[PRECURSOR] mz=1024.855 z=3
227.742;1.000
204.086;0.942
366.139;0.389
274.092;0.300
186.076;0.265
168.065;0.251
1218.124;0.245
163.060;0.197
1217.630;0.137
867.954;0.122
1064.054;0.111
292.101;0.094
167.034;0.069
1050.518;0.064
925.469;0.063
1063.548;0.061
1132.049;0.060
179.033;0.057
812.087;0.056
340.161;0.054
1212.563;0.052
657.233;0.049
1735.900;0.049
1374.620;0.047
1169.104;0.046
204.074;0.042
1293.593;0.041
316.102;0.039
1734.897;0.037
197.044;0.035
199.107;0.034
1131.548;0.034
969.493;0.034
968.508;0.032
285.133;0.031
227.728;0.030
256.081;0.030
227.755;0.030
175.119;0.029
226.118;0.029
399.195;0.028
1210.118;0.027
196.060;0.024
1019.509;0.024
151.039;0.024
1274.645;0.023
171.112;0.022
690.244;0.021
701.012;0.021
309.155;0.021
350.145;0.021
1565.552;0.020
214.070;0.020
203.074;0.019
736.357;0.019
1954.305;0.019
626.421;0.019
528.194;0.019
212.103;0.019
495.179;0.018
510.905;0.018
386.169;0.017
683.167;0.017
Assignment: TPTPQNPPNPPSQQSTLYRPPSSLAPGSR (probable)
Formula: C133H210N40O44
Calculated monoisotopic mass: 3071.5425 Da
Intensity explained: 14%
Bond coverage: 7 of 28
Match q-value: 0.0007
Precursor neutral mass: 3071.543 Da
Residues whose order the peaks leave open: T1-P2, T3-Q5, P8-N9, P10-R19, P20-S28
Annotation: 171.112 a2 | 175.119 y1 | 199.107 b2 | 399.195 y4-NH3 | 736.357 b7 | 968.508 y10 | 1063.548 y20²⁺ | 1064.054 y20²⁺ M+1 | 1169.104 y22²⁺ | 1217.630 y23²⁺ | 1218.124 y23²⁺ M+1 | 1274.645 y24²⁺

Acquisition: Proteolytic enzyme: trypsin. The fragmentation method was HCD.